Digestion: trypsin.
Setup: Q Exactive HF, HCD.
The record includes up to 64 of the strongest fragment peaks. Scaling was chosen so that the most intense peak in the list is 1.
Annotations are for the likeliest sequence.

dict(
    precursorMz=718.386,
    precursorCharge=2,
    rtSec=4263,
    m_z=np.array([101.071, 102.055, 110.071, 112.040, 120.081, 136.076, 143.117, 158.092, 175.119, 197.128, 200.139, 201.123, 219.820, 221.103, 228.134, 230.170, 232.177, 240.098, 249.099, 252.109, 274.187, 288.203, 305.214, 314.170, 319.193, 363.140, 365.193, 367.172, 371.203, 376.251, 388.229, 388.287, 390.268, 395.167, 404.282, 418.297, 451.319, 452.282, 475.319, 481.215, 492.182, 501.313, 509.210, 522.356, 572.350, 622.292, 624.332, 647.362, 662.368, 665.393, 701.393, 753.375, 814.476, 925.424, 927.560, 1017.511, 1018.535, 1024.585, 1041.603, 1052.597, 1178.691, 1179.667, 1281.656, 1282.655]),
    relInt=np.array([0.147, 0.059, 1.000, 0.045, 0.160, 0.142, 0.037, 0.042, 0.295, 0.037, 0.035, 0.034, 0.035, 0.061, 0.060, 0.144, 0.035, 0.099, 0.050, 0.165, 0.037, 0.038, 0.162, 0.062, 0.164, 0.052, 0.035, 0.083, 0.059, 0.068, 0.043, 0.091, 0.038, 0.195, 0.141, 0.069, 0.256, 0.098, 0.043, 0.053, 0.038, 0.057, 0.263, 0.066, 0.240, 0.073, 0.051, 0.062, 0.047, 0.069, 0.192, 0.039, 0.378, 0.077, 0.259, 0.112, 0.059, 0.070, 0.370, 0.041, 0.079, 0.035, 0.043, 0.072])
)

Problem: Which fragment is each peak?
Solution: {"101.07": "immonium Q", "102.06": "a1", "110.07": "immonium H", "158.09": "y1-NH3", "175.12": "y1", "200.14": "int(NI-CO)", "228.13": "int(NI)", "240.10": "b2-H2O", "252.11": "int(HN)", "274.19": "y2", "314.17": "int(LEA)", "365.19": "int(HNI)", "367.17": "a3", "371.20": "y3-NH3", "388.23": "y3", "395.17": "b3", "481.22": "a4", "492.18": "b4-NH3", "501.31": "y4", "509.21": "b4", "572.35": "y5", "622.29": "b5", "701.39": "y6", "814.48": "y7", "927.56": "y8", "1024.59": "y9-NH3", "1041.60": "y9"}

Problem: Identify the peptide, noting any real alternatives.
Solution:
  [Acetyl]-SQHNILEALNVR (confidence 99%)

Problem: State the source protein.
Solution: Strigolactone esterase D14 (D14, Q9SQR3), residues 2 to 13; the same sequence is also encoded elsewhere (other genes: 2).

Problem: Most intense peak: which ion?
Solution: m/z 110.071 is identified as immonium H, representing the immonium ion of histidine.

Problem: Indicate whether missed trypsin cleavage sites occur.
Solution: It has none.